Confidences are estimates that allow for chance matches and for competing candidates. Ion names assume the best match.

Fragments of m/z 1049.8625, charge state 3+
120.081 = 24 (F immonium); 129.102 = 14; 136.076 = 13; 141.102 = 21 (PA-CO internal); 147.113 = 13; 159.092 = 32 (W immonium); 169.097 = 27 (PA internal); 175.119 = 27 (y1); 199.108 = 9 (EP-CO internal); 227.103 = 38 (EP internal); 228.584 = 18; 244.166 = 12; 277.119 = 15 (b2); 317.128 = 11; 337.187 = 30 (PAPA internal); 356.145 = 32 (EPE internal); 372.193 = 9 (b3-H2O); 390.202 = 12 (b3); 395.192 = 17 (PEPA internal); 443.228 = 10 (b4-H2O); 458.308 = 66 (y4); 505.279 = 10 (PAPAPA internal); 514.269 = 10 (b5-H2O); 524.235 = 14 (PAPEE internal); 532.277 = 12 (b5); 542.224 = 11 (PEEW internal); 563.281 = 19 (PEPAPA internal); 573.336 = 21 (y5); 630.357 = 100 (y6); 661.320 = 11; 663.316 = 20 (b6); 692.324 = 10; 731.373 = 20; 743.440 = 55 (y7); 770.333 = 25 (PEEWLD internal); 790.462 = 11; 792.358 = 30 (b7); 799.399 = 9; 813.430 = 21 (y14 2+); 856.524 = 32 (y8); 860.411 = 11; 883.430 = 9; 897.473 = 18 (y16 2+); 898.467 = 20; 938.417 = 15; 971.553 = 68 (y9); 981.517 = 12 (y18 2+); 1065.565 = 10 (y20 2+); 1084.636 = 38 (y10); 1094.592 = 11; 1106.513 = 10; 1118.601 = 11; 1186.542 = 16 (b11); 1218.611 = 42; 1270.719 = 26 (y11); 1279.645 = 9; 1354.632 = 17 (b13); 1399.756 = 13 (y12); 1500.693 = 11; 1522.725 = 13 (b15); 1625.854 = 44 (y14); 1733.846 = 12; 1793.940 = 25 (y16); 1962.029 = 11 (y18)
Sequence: EFLAAMEPEPAPAPAPEEWLDILGN[+0.9840]GLLR (confidence 99%)
Formula: C144H219N33O44S
Calculated mass: 3146.5634 Da
Mass error: +0.7 ppm
Share of listed intensity explained: 78%
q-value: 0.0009
Protein: Peptidyl-prolyl cis-trans isomerase FKBP8 (FKBP8, Q14318)
Position in protein: 75-103
Residues whose order the peaks leave open: E1-F2, P8-E9, P10-A11, P12-A13, P14-A15, P16-E17, G26-L28

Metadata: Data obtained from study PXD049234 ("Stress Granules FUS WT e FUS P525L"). The material is from Homo sapiens. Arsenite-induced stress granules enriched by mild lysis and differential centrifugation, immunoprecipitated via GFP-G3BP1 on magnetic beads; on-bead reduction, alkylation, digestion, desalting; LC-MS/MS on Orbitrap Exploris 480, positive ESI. Proteins were cut into peptides with trypsin. Acquisition: HCD on Orbitrap Exploris 480.